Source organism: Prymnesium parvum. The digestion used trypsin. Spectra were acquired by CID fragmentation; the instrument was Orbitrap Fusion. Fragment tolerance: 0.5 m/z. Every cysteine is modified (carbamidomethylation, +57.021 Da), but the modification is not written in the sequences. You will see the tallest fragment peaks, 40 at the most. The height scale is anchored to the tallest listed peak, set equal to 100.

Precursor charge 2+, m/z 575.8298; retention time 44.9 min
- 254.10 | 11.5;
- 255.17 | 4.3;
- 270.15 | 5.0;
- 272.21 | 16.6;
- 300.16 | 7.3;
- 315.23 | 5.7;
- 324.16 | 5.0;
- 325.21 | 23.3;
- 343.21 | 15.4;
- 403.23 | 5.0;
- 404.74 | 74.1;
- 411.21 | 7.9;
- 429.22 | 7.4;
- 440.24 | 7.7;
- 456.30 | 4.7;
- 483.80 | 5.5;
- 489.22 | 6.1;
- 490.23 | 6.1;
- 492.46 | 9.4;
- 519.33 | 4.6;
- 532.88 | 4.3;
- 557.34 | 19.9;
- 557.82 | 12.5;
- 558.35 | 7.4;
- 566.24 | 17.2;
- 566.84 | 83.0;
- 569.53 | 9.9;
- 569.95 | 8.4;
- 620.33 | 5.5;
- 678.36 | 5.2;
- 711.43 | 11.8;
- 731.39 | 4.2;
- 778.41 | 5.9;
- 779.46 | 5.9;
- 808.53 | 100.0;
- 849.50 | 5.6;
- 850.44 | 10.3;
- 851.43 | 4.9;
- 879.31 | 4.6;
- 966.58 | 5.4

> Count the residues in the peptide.
A total of 12 residues.

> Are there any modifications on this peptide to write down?
No.

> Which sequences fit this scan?
LASAPPGTPIAR - 0.99

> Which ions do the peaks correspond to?
y4 (456.30), y5 (557.34), y7 (711.43), y8 (808.53), y8++ (404.74), y10 (966.58), y10++ (483.80), b3 (272.21), b4 (343.21), b5 (440.24), b3-H2O (254.10), b4-H2O (325.21), b8-NH3 (678.36), a4 (315.23), precursor-H2O++ (566.84)

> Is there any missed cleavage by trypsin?
None.

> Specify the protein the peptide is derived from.
Uncharacterized protein (AB1Y20_008353, A0AB34IQU1), residues 320 to 331.

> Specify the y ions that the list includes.
y4, y5, y7, y8 and y10.

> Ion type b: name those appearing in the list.
b3, b4 and b5.